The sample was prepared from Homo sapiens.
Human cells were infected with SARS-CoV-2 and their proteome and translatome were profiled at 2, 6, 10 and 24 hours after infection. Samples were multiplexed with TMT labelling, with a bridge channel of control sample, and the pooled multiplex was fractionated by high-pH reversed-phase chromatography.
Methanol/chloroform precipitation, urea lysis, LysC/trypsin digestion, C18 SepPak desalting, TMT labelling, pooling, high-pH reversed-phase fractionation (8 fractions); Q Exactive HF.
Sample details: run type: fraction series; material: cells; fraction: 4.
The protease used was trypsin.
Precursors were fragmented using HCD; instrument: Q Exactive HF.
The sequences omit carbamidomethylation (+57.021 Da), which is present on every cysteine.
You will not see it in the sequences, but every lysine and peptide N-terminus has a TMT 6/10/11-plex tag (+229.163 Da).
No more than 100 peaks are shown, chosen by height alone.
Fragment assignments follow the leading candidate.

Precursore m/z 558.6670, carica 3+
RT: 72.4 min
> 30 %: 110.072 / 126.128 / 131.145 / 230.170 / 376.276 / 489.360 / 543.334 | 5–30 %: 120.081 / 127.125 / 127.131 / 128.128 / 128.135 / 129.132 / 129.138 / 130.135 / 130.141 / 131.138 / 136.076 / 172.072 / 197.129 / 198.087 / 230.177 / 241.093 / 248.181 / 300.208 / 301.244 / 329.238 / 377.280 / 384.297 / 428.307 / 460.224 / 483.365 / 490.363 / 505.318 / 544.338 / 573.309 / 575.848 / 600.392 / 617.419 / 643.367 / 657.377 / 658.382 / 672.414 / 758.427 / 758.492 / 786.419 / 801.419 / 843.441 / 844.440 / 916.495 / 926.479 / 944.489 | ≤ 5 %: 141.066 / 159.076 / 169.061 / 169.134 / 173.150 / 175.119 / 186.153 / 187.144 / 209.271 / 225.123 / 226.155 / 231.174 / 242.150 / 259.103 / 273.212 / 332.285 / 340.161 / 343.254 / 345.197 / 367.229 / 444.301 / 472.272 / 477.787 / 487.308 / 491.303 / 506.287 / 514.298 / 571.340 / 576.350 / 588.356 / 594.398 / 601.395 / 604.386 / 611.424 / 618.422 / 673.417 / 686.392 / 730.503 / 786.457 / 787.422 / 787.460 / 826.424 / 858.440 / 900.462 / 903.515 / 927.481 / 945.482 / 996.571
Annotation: tag reporter (126.128), tag reporter (127.125), tag reporter (127.131), tag reporter (128.128), tag reporter (128.135), tag reporter (129.132), tag reporter (129.138), tag reporter (130.135), tag reporter (130.141), tag reporter (131.138), tag reporter (131.145), intact tag (230.170), intact tag isotope (231.174), a1 (301.244), b1 (329.238), y1 (376.276), y1 isotope (377.280), b2 (428.307), y2 (489.360), y2 isotope (490.363), b3 (543.334), b3 isotope (544.338), y3-NH3 (600.392), y3-NH3 isotope (601.395), y3 (617.419), y3 isotope (618.422), b4 (657.377), b4 isotope (658.382), y4 (730.503), a5 (758.427), b5 (786.419), b5 isotope (787.422), b6 (843.441), b6 isotope (844.440), a7 (916.495), b7-H2O (926.479), b7-H2O isotope (927.481), b7 (944.489)
Sequences that fit:
* VVDNEGTLQLK	high
Theoretical neutral mass: 1672.9765 Da | Explained intensity: 66% | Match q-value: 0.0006 | Protein: WD repeat-containing protein 13 (WDR13, Q9H1Z4) | Location: 386-396 | Order not shown by the fragments: none